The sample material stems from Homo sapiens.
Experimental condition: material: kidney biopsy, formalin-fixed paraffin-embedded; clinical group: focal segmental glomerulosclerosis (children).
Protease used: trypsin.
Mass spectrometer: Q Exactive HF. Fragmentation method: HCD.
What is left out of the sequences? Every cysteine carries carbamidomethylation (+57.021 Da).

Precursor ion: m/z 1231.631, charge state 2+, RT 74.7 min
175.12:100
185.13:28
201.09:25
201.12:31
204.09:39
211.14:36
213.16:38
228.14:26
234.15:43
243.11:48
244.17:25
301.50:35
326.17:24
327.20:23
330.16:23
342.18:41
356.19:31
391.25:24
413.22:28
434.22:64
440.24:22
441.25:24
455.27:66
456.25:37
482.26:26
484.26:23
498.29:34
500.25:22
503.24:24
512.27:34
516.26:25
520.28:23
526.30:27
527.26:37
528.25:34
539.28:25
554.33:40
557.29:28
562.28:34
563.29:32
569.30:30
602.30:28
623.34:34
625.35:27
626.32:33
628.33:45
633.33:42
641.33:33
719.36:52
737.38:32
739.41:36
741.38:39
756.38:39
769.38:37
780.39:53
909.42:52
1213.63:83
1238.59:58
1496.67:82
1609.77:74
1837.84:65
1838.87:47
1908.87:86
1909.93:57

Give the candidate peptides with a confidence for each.
VLNQVADLLEQ[+0.9840]SLEEFAQAESK
Reliability: 98%

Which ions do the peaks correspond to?
213.16 is b2 | 234.15 is y2 | 327.20 is b3 | 356.19 is int LNQ | 434.22 is y4 | 455.27 is b4 | 554.33 is b5 | 562.28 is y5 | 633.33 is y6 | 780.39 is y7 | 909.42 is y8 | 1238.59 is y11 | 1496.67 is y13 | 1609.77 is y14 | 1837.84 is y16 | 1908.87 is y17

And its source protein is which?
2-aminomuconic semialdehyde dehydrogenase (ALDH8A1, Q9H2A2), residues 72 to 93.